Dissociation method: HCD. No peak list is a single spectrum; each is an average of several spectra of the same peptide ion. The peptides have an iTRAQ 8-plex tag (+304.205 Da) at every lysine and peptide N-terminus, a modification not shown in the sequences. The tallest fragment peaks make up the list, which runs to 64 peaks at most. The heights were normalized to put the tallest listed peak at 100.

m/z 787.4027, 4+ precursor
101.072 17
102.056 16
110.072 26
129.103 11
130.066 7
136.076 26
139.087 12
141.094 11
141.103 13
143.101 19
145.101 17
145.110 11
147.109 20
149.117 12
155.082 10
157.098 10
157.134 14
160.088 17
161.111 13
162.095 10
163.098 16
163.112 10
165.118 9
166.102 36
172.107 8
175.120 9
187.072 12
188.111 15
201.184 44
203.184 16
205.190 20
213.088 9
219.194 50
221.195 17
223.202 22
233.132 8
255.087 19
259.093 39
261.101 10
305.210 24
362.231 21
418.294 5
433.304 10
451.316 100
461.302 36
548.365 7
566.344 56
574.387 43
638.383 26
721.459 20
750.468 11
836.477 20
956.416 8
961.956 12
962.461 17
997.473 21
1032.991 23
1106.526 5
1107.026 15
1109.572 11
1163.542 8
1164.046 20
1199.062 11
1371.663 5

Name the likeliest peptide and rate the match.
GVLFN(deam)SGEFN(deam)GLDHEAAFNAIADK [near certain]

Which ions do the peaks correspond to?
102.056 is imm E | 110.072 is imm H | 305.210 is intact tag | 362.231 is b1 | 433.304 is a2 | 451.316 is y1 | 461.302 is b2 | 566.344 is y2 | 574.387 is b3 | 721.459 is b4 | 750.468 is y4 | 836.477 is b5 | 961.956 is b15++ | 962.461 is b15++ isotope | 997.473 is b16++ | 1032.991 is b17++ | 1106.526 is b18++ | 1109.572 is b8 | 1163.542 is b19++ | 1164.046 is b19++ isotope | 1199.062 is b20++ | 1371.663 is b10

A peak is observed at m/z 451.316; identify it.
m/z: 451.316 | Ion: y1 | Description: the last residue (K), charge 1+